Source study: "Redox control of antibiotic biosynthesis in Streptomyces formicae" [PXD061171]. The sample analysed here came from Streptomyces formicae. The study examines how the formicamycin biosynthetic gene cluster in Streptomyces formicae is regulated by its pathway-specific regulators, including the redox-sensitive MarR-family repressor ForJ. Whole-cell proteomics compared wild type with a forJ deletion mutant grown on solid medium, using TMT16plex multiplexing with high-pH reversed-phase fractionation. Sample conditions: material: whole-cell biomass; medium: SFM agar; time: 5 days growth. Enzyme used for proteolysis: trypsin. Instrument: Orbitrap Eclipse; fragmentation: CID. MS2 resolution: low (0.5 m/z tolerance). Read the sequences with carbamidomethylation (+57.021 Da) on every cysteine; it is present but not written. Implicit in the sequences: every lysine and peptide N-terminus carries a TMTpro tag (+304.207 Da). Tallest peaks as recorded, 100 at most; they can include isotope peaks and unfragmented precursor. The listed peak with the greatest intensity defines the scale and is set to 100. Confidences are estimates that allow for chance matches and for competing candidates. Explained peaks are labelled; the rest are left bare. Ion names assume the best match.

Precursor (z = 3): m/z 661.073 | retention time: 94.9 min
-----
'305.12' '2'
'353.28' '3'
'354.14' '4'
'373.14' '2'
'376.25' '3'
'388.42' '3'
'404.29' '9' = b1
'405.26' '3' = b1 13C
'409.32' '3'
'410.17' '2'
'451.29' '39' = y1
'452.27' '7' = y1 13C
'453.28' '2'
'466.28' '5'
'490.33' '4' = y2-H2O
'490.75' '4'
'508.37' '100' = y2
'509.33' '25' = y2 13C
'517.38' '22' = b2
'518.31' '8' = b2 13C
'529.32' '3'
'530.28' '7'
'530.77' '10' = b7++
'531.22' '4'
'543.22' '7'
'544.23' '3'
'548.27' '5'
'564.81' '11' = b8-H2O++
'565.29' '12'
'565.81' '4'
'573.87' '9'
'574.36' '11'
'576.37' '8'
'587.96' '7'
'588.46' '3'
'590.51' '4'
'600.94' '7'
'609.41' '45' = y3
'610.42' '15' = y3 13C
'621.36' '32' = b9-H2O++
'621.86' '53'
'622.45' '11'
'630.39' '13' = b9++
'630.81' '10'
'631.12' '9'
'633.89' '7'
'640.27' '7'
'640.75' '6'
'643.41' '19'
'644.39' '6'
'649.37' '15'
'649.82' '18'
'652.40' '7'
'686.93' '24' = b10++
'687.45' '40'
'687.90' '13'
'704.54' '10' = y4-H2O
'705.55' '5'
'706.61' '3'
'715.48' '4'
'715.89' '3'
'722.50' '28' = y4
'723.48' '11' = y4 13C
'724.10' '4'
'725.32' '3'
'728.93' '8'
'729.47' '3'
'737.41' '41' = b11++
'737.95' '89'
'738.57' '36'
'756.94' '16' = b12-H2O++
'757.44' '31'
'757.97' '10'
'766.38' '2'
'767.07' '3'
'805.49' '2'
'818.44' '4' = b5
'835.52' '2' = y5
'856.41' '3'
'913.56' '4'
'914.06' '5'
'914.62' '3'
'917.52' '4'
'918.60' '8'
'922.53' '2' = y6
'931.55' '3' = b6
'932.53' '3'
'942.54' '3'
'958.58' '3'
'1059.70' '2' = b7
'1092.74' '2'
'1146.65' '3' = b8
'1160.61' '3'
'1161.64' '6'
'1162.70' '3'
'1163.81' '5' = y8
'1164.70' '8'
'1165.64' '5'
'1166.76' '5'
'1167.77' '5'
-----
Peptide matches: {"VIPGM[Oxidation]IQSILTGK": "99%"}
Modifications: oxidation on M5; Calculated mass: 1980.1939 Da; Cleavages seen: 10 of 12; Protein's organism: Streptomyces formicae; Order not shown by the fragments: P3-M5